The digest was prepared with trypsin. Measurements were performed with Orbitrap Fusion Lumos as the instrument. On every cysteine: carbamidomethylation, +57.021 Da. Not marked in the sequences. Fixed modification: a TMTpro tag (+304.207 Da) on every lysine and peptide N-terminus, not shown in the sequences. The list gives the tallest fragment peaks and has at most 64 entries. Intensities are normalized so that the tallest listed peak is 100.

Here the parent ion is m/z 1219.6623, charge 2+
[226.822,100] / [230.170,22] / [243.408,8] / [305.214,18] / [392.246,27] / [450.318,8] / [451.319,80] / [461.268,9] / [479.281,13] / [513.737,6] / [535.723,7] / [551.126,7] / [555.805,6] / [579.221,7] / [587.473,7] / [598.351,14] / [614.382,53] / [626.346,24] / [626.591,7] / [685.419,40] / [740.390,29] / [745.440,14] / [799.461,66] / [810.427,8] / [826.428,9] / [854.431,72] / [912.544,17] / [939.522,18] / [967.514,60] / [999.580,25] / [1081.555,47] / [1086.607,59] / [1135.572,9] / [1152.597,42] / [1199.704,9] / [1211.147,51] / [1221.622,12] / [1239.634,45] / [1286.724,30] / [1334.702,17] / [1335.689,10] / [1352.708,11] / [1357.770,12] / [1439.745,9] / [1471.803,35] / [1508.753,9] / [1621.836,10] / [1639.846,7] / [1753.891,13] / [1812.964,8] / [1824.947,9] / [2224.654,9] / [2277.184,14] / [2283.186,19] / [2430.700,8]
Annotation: 305.214 tag ion | 392.246 b1 | 451.319 y1 | 461.268 b2-H2O | 479.281 b2 | 598.351 a3 | 614.382 y2 | 626.346 b3 | 685.419 y3 | 740.390 b4 | 799.461 y4 | 854.431 b5 | 912.544 y5 | 939.522 a6 | 967.514 b6 | 999.580 y6 | 1081.555 b7 | 1086.607 y7 | 1135.572 b8-NH3 | 1152.597 b8 | 1199.704 y8 | 1211.147 prec-NH3^2 | 1221.622 b9-H2O | 1239.634 b9 | 1286.724 y9 | 1334.702 b10-H2O | 1335.689 b10-NH3 | 1352.708 b10 | 1357.770 y10 | 1439.745 b11 | 1471.803 y11 | 1508.753 b12-H2O | 1621.836 b13-H2O | 1639.846 b13 | 1753.891 b14 | 1812.964 y14 | 1824.947 b15
Peptide: SSFNNINASISSINAYK
Chance of being right: 99%
Mass error: +0.1 ppm
Matched intensity: 79%
Bonds covered: 16 of 16
Measured neutral mass: 2437.310 Da
Stretches of unproven order: none